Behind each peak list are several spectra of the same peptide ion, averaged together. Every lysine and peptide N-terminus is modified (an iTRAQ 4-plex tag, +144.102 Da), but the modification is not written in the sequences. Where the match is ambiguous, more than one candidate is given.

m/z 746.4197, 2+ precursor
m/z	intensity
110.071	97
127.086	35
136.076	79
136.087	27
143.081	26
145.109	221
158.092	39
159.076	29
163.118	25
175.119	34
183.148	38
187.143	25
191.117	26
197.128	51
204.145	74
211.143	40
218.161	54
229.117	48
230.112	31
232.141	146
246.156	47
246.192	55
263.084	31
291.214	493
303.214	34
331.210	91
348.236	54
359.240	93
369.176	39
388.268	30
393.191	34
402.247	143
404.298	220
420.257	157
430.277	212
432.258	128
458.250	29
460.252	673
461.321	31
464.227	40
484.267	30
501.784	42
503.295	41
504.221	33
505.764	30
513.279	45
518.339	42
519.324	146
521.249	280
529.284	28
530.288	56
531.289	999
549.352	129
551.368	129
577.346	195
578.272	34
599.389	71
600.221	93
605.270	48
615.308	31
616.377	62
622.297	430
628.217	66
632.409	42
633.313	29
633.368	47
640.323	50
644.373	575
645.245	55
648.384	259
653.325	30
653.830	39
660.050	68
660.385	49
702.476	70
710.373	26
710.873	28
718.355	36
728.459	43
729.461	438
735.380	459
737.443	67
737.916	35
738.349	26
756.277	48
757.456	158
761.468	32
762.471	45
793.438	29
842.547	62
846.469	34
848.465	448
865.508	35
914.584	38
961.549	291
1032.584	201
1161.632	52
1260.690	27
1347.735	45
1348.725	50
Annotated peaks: tag ion at 145.109 | y1-NH3 at 158.092 | internal-TG at 159.076 | y1 at 175.119 | a1 at 204.145 | internal-VE at 229.117 | internal-TGA at 230.112 | b1 at 232.141 | a2 at 303.214 | b2 at 331.210 | y3 at 393.191 | a3 at 432.258 | b3 at 460.252 | y4 at 464.227 | a4 at 503.295 | y5-NH3 at 504.221 | b4-H2O at 513.279 | y5 at 521.249 | b4 at 531.289 | y6-NH3 at 605.270 | a5 at 616.377 | y6 at 622.297 | b5 at 644.373 | y7-NH3 at 718.355 | a6 at 729.461 | y7 at 735.380 | b6 at 757.456 | y8 at 848.465 | y9 at 961.549 | y10 at 1032.584 | y11 at 1161.632 | y12 at 1260.690
Hits:
#1 SVEALILTGAMSR (0.99)
Modified residues: only the fixed ones; Calculated monoisotopic mass: 1490.8248 Da; Intensity explained: 57%; Backbone bonds with an ion: 11 of 12; Stretches of unproven order: M11-S12

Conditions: The analysed material came from Plasmodium falciparum. Fragmentation type: HCD.